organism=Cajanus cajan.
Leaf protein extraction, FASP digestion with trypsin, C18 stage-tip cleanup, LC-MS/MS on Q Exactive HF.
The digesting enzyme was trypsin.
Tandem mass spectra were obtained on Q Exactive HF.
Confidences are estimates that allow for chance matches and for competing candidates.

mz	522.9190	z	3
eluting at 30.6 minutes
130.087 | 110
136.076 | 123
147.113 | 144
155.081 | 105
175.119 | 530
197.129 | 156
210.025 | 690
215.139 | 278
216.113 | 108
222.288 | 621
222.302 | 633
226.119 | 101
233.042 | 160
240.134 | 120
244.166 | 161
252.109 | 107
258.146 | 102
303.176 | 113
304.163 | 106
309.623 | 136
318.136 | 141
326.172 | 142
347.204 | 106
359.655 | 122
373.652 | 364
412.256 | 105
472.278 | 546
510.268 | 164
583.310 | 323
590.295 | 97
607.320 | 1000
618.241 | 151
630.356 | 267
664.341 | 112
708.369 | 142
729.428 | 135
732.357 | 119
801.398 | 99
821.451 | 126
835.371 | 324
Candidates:
#1 NHDHNQLTPYTAR	99%
Formula: C66H99N23O22; Theoretical neutral mass: 1565.7335 Da; Error: +1.1 ppm; Matched intensity: 34%; Bonds covered: 8 of 12; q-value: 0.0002; Taxon: Cajanus cajan; Stretches of unproven order: N1-H2, D3-N5, T11-A12
Fragment ions: [(175.119, "y1"), (347.204, "y3"), (510.268, "y4"), (607.320, "y5"), (304.163, "y5++"), (708.369, "y6"), (821.451, "y7"), (252.109, "b2"), (618.241, "b5"), (309.623, "b5++"), (373.652, "b6++"), (590.295, "y5-NH3"), (136.076, "imm(Y)")]